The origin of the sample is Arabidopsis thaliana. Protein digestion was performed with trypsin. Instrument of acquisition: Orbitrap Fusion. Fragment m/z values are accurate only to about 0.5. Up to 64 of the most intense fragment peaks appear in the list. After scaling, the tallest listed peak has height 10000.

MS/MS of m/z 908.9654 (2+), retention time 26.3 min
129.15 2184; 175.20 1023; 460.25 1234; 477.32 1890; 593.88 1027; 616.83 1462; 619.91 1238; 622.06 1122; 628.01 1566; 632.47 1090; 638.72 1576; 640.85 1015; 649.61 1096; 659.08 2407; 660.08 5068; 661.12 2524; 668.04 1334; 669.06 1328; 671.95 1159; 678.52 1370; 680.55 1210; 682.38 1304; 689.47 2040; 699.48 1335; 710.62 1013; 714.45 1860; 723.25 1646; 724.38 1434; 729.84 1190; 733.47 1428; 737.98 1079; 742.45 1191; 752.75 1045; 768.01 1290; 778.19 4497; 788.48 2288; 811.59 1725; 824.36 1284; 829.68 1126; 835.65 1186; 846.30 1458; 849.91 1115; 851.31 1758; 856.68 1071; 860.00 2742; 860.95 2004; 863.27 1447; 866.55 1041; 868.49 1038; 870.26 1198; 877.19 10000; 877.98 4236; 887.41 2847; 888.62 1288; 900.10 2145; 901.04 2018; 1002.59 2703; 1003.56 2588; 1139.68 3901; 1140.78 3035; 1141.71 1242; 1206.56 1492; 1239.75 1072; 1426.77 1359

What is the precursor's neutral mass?
(m/z − 1.00728) × 2 = 1815.916 Da.

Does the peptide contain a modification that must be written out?
Yes. What should be reported: oxidation on M1.

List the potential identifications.
1. M(ox)DKSTVHDVVLVGGSTR: 99%

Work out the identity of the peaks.
y_1 at 175.20 | y_5 at 477.32 | y_7 at 689.47 | y_8 at 788.48 | y_10 at 1002.59 | y_11 at 1139.68 | y_12++ at 619.91 | y_14 at 1426.77 | y_15++ at 778.19 | y_16++ at 835.65 | b_4-H2O or y_5-NH3 at 460.25 | precursor-H2O++ at 900.10 | y_11 M+1 at 1140.78

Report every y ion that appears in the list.
y1, y5, y7, y8, y10, y11, y12, y14, y15 and y16.

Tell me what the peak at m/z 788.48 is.
m/z 788.48 is due to y_8, that is, the last 8 residues (VLVGGSTR), charge 1+.

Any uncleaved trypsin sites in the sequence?
1, after K3.

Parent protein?
Heat shock 70 kDa protein 1 (HSP70-1, P22953), residues 332 to 348; it is shared, with other genes numbering 1.